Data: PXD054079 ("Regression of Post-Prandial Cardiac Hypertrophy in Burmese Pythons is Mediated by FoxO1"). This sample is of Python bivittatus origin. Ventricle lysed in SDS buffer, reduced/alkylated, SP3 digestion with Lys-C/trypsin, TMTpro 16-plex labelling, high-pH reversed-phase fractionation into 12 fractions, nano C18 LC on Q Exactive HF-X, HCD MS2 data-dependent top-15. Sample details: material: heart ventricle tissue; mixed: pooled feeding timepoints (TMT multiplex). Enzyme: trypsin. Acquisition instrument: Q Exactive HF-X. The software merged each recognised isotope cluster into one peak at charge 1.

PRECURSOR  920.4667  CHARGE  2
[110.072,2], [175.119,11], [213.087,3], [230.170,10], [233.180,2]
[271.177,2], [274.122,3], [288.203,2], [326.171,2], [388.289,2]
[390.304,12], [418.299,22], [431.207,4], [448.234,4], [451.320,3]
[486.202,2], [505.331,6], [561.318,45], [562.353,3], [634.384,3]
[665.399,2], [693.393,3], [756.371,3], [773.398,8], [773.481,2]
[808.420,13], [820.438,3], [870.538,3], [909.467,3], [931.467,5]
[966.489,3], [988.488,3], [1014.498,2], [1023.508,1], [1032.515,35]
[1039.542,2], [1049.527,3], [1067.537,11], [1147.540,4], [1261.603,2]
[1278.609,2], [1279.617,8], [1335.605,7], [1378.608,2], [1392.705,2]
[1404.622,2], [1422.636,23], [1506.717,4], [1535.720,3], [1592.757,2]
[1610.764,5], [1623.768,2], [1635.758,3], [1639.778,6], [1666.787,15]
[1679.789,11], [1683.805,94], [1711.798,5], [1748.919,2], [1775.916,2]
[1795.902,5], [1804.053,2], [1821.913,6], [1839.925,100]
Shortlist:
- [TMTpro]-ISGMDTGTPDIC[Carbamidomethyl]LR	99%
Molecular formula: C70[13C]7H131N19[15N]2O26S2; Calculated monoisotopic mass: 1838.9191 Da; Precursor error: -0.1 ppm; Share of listed intensity explained: 64%; Bonds covered: 12 of 13; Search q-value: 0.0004; Source protein: LOW QUALITY PROTEIN: neuroblast differentiation-associated protein AHNAK-like (LOC103063636, A0A9F5N5L0); Position in protein: 3743-3756; Taxon: Python bivittatus; Measured neutral mass: 1838.919 Da
What each peak is:
| m/z | ion |
|---|---|
| 175.12 | y1 |
| 213.09 | PD internal |
| 271.18 | y2-17 |
| 274.12 | IC[Carbamidomethyl] internal |
| 288.20 | y2 |
| 326.17 | PDI internal |
| 390.30 | a1 |
| 418.30 | b1 |
| 431.21 | y3-17 |
| 448.23 | y3 |
| 486.20 | PDIC[Carbamidomethyl] internal |
| 505.33 | b2 |
| 561.32 | y4 |
| 562.35 | b3 |
| 665.40 | a4 |
| 693.39 | b4 |
| 756.37 | y6-17 |
| 773.40 | y6 |
| 808.42 | b5 |
| 909.47 | b6 |
| 931.47 | y8 |
| 966.49 | b7 |
| 1014.50 | y9-18 |
| 1032.52 | y9 |
| 1039.54 | a8 |
| 1049.53 | b8-18 |
| 1067.54 | b8 |
| 1147.54 | y10 |
| 1261.60 | b10-18 |
| 1279.62 | b10 |
| 1335.61 | y12 |
| 1392.71 | b11 |
| 1404.62 | y13-18 |
| 1422.64 | y13 |
| 1839.93 | precursor |